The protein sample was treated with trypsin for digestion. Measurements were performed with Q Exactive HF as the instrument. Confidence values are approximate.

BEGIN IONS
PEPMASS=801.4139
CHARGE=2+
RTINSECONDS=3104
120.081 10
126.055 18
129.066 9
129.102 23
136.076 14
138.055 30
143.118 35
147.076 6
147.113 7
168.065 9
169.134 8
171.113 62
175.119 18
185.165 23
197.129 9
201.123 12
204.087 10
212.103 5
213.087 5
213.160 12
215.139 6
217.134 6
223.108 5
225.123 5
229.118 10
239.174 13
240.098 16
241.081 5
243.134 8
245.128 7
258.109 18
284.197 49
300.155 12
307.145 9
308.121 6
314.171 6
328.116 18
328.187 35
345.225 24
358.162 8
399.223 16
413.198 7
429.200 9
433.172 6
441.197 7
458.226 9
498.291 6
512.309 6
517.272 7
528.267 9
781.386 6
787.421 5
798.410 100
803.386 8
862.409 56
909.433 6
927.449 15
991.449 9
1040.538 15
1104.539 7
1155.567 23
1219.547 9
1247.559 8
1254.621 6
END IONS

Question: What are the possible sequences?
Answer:
#1 AVLVDLEPGTM[Oxidation]DAVR (prob. 98%)

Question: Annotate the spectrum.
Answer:
| m/z | ion |
|---|---|
| 143.118 | a2+ |
| 171.113 | b2+ |
| 175.119 | y1+ |
| 284.197 | b3+ |
| 328.187 | internal-LVD |
| 345.225 | y3+ |
| 358.162 | internal-DLE |
| 433.172 | internal-M[Oxidation]DAV |
| 498.291 | b5+ |
| 798.410 | y8-CH4SO+ |
| 862.409 | y8+ |
| 927.449 | y9-CH4SO+ |
| 991.449 | y9+ |
| 1040.538 | y10-CH4SO+ |
| 1104.539 | y10+ |
| 1155.567 | y11-CH4SO+ |

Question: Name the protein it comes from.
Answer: Tubulin beta chain (ABL_04280, A0A100IHZ6, Aspergillus niger), residues 425 to 439 (shared; other genes: 60).